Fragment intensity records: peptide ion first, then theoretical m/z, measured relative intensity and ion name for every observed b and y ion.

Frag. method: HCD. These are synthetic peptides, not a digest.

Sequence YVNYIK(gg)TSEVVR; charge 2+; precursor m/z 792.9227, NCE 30
- Mz: 175.119, int: 12, label: y1
- Mz: 263.139, int: 29, label: b2
- Mz: 274.187, int: 8, label: y2
- Mz: 373.256, int: 9, label: y3
- Mz: 377.182, int: 54, label: b3
- Mz: 466.762, int: 5, label: y7^2
- Mz: 502.298, int: 5, label: y4
- Mz: 523.304, int: 12, label: y8^2
- Mz: 540.245, int: 20, label: b4
- Mz: 589.330, int: 22, label: y5
- Mz: 604.835, int: 16, label: y9^2
- Mz: 653.329, int: 12, label: b5
- Mz: 661.857, int: 19, label: y10^2
- Mz: 690.378, int: 65, label: y6
- Mz: 711.391, int: 4, label: y11^2
- Mz: 895.467, int: 4, label: b6
- Mz: 932.516, int: 100, label: y7
- Mz: 1045.600, int: 55, label: y8
- Mz: 1208.663, int: 28, label: y9
- Mz: 1322.706, int: 30, label: y10

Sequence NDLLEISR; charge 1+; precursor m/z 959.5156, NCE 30
- Mz: 175.119, int: 100, label: y1
- Mz: 262.151, int: 18, label: y2
- Mz: 375.235, int: 26, label: y3
- Mz: 585.288, int: 66, label: b5
- Mz: 698.372, int: 16, label: b6

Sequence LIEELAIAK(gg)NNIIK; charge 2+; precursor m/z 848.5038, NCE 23
- Mz: 147.113, int: 35, label: y1
- Mz: 227.175, int: 16, label: b2
- Mz: 260.197, int: 24, label: y2
- Mz: 356.218, int: 15, label: b3
- Mz: 373.281, int: 15, label: y3
- Mz: 485.261, int: 20, label: b4
- Mz: 487.324, int: 10, label: y4
- Mz: 598.345, int: 27, label: b5
- Mz: 601.367, int: 22, label: y5
- Mz: 669.382, int: 66, label: b6
- Mz: 735.420, int: 45, label: y12^2
- Mz: 782.466, int: 38, label: b7
- Mz: 791.962, int: 19, label: y13^2
- Mz: 843.505, int: 53, label: y6
- Mz: 853.503, int: 31, label: b8
- Mz: 914.542, int: 100, label: y7
- Mz: 1027.626, int: 71, label: y8
- Mz: 1095.641, int: 18, label: b9
- Mz: 1098.663, int: 72, label: y9
- Mz: 1549.895, int: 17, label: b13

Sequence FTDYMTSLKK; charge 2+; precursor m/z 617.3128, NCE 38
- Mz: 147.113, int: 50, label: y1
- Mz: 249.123, int: 44, label: b2
- Mz: 275.208, int: 100, label: y2
- Mz: 364.150, int: 44, label: b3
- Mz: 388.292, int: 35, label: y3
- Mz: 435.741, int: 4, label: y7^2
- Mz: 475.324, int: 56, label: y4
- Mz: 527.214, int: 4, label: b4
- Mz: 576.372, int: 80, label: y5
- Mz: 707.412, int: 74, label: y6
- Mz: 870.475, int: 63, label: y7
- Mz: 985.502, int: 81, label: y8
- Mz: 1086.550, int: 45, label: y9

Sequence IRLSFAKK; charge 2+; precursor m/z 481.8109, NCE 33
- Mz: 147.113, int: 66, label: y1
- Mz: 270.192, int: 8, label: b2
- Mz: 275.208, int: 17, label: y2
- Mz: 346.245, int: 3, label: y3
- Mz: 383.277, int: 2, label: b3
- Mz: 408.758, int: 2, label: b7^2
- Mz: 425.269, int: 2, label: y7^2
- Mz: 470.309, int: 10, label: b4
- Mz: 493.313, int: 1, label: y4
- Mz: 580.345, int: 2, label: y5
- Mz: 617.377, int: 36, label: b5
- Mz: 688.414, int: 87, label: b6
- Mz: 693.429, int: 6, label: y6
- Mz: 816.509, int: 100, label: b7

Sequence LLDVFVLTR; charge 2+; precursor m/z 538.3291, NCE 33
- Mz: 175.119, int: 7, label: y1
- Mz: 227.175, int: 14, label: b2
- Mz: 342.202, int: 25, label: b3
- Mz: 389.251, int: 8, label: y3
- Mz: 488.319, int: 15, label: y4
- Mz: 635.388, int: 39, label: y5
- Mz: 734.456, int: 23, label: y6
- Mz: 849.483, int: 100, label: y7
- Mz: 962.567, int: 16, label: y8

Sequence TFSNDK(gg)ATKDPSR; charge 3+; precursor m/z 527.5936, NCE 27
- Mz: 175.119, int: 1, label: y1
- Mz: 249.123, int: 13, label: b2
- Mz: 359.204, int: 17, label: y3
- Mz: 474.231, int: 2, label: y4
- Mz: 508.778, int: 4, label: y8^2
- Mz: 566.291, int: 3, label: y9^2
- Mz: 611.789, int: 1, label: b10^2
- Mz: 623.313, int: 8, label: y10^2
- Mz: 666.829, int: 100, label: y11^2
- Mz: 703.373, int: 2, label: y6
- Mz: 740.363, int: 9, label: y12^2
- Mz: 774.410, int: 2, label: y7

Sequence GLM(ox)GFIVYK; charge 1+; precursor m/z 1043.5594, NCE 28
- Mz: 147.113, int: 5, label: y1
- Mz: 310.176, int: 19, label: y2
- Mz: 318.148, int: 11, label: b3
- Mz: 375.170, int: 10, label: b4
- Mz: 409.245, int: 62, label: y3
- Mz: 522.238, int: 91, label: b5
- Mz: 522.329, int: 58, label: y4
- Mz: 635.322, int: 100, label: b6
- Mz: 669.397, int: 8, label: y5
- Mz: 726.419, int: 30, label: y6
- Mz: 734.391, int: 92, label: b7
- Mz: 873.454, int: 15, label: y7
- Mz: 897.454, int: 31, label: b8

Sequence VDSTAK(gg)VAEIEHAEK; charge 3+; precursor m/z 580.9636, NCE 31
- Mz: 147.113, int: 72, label: y1
- Mz: 215.103, int: 64, label: b2
- Mz: 276.155, int: 12, label: y2
- Mz: 347.193, int: 26, label: y3
- Mz: 463.733, int: 9, label: y8^2
- Mz: 484.251, int: 29, label: y4
- Mz: 508.256, int: 8, label: b9^2
- Mz: 613.294, int: 43, label: y5
- Mz: 634.336, int: 35, label: y10^2
- Mz: 669.854, int: 48, label: y11^2
- Mz: 716.357, int: 25, label: b6
- Mz: 720.378, int: 31, label: y12^2
- Mz: 726.378, int: 52, label: y6
- Mz: 763.894, int: 83, label: y13^2
- Mz: 815.426, int: 11, label: b7
- Mz: 821.408, int: 96, label: y14^2
- Mz: 855.421, int: 51, label: y7
- Mz: 926.458, int: 100, label: y8
- Mz: 1025.526, int: 69, label: y9

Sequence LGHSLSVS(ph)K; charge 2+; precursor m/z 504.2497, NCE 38
- Mz: 147.113, int: 24, label: y1
- Mz: 171.113, int: 21, label: b2
- Mz: 308.172, int: 100, label: b3
- Mz: 395.204, int: 49, label: b4
- Mz: 508.288, int: 23, label: b5
- Mz: 595.320, int: 22, label: b6

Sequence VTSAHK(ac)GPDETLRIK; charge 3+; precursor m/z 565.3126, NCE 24
- Mz: 147.113, int: 4, label: y1
- Mz: 201.123, int: 15, label: b2
- Mz: 315.719, int: 2, label: y5^2
- Mz: 380.240, int: 7, label: y6^2
- Mz: 468.233, int: 1, label: b9^2
- Mz: 486.280, int: 4, label: y8^2
- Mz: 514.790, int: 5, label: y9^2
- Mz: 529.382, int: 2, label: y4
- Mz: 532.754, int: 2, label: b10^2
- Mz: 599.843, int: 7, label: y10^2
- Mz: 630.430, int: 4, label: y5
- Mz: 666.357, int: 1, label: b6
- Mz: 668.373, int: 11, label: y11^2
- Mz: 703.891, int: 11, label: y12^2
- Mz: 723.378, int: 1, label: b7
- Mz: 747.407, int: 100, label: y13^2
- Mz: 774.412, int: 2, label: b14^2
- Mz: 797.931, int: 48, label: y14^2
- Mz: 935.458, int: 3, label: b9
- Mz: 1028.573, int: 4, label: y9